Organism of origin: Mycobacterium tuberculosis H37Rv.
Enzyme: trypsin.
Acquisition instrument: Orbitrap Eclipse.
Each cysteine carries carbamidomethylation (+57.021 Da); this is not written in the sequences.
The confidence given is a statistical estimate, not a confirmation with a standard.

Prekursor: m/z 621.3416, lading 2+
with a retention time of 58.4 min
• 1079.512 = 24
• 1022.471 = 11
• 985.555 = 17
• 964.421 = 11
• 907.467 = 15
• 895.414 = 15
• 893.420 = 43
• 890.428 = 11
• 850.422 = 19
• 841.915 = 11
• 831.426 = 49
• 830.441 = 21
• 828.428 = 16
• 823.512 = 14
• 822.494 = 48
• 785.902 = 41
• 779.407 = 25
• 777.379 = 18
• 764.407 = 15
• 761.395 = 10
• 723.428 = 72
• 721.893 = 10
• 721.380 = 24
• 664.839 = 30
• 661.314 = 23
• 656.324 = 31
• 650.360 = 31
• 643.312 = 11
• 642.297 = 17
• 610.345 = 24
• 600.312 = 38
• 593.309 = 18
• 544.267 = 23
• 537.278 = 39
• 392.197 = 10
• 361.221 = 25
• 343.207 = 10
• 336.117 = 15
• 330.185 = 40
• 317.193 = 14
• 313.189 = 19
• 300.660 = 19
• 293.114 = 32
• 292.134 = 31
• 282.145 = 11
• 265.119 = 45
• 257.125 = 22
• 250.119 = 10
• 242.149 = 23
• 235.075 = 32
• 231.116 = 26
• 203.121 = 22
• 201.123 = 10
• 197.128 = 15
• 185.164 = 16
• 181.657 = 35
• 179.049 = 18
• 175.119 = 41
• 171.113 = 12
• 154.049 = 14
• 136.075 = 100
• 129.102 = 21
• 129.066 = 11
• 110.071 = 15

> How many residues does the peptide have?
11 residues in total.

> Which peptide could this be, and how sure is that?
- AANYVINAHLR (confidence 0.99)

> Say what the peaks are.
- 175.119: y1
- 610.345: y5
- 723.428: y6
- 822.494: y7
- 985.555: y8
- 257.125: b3
- 593.309: y5-NH3
- 110.071: imm. H
- 136.075: imm. Y
Looks chimeric with: YGDQEISQFR, charge 2, m/z 621.79; its peaks: b3 336.117, y4 537.278, y5 650.360, y6 779.407, y7 907.467, y9 1079.512